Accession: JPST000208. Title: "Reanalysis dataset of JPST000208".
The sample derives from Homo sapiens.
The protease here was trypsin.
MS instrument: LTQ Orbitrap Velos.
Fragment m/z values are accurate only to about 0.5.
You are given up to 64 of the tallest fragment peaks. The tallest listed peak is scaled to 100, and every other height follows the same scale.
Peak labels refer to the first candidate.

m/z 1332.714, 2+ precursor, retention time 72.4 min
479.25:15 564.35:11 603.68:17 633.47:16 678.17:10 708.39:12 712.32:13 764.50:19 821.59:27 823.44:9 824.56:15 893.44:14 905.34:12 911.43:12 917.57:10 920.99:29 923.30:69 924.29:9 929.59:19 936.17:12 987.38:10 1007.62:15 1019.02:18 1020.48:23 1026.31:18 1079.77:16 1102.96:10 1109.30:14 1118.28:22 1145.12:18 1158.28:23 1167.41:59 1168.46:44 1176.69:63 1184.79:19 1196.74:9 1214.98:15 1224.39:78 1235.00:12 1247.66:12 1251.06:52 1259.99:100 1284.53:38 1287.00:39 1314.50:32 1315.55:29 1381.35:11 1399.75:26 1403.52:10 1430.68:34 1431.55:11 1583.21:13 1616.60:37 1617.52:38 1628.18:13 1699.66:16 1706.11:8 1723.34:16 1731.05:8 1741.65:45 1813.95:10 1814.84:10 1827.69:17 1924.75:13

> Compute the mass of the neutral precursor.
2663.413 Da, found by subtracting 1.00728 from the m/z and multiplying the difference by 2.

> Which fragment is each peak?
y8 923.30
y12 1430.68
y14 +GE 1616.60
y16^2 +KL 929.59
b15 1741.65
b20^2 1167.41
b21^2 +I 1224.39
b22^2 +A 1259.99
y8-H2O 905.34
a9 or y9-H2O 1020.48
y8 iso1 924.29
y12 iso1 1431.55
y14 iso1 1617.52

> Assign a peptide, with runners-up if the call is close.
[Gln->pyro-Glu]-QLAPIWDKLGETYKDHENIVIAK
Assignment confidence: confident

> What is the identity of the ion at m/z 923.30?
The identity of the m/z 923.30 peak is y8: the last 8 residues (HENIVIAK), charge 1+.

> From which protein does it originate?
Protein disulfide-isomerase (P4HB, P07237), residues 402 to 424.

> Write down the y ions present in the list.
y8, y12, y14 and y16.

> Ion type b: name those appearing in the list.
b15, b20, b21 and b22.